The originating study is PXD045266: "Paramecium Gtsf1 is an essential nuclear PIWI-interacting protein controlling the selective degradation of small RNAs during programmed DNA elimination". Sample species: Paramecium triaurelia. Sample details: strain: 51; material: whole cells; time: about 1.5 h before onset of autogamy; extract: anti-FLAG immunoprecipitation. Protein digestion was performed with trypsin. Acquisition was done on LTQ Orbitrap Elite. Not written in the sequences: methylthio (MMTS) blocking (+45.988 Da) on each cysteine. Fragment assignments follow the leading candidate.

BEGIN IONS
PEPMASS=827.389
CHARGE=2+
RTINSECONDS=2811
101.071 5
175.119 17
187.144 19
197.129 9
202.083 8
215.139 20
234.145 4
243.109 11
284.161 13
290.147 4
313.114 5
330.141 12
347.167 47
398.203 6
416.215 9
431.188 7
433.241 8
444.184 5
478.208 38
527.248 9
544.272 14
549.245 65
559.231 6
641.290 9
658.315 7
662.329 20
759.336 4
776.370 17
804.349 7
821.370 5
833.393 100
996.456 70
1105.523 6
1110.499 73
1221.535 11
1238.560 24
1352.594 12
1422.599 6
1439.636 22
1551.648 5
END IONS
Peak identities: 101.071 [imm(Q)], 175.119 [y1], 187.144 [a2], 197.129 [b2-H2O], 202.083 [internal SN], 215.139 [b2], 243.109 [internal NQ], 284.161 [b3-H2O], 290.147 [y2], 330.141 [y3-NH3], 347.167 [y3], 398.203 [b4-H2O], 416.215 [b4], 431.188 [internal TSNQ], 444.184 [internal SNQN], 478.208 [y4], 527.248 [b5-NH3], 544.272 [b5], 549.245 [y5], 641.290 [b6-NH3], 658.315 [b6], 662.329 [y6], 776.370 [y7], 804.349 [b7-NH3], 833.393 [y8], 996.456 [y9], 1105.523 [b10], 1110.499 [y10], 1221.535 [y11-NH3], 1238.560 [y11], 1352.594 [y12], 1422.599 [y13-NH3], 1439.636 [y13]
Peptide call: LTSNQNYGNIAMGDR
Certainty: confident, 99%
Runners-up: n/a
Mods: none
Intensity explained: 95%
Bonds covered: 13 of 14
Precursor neutral mass: 1652.763 Da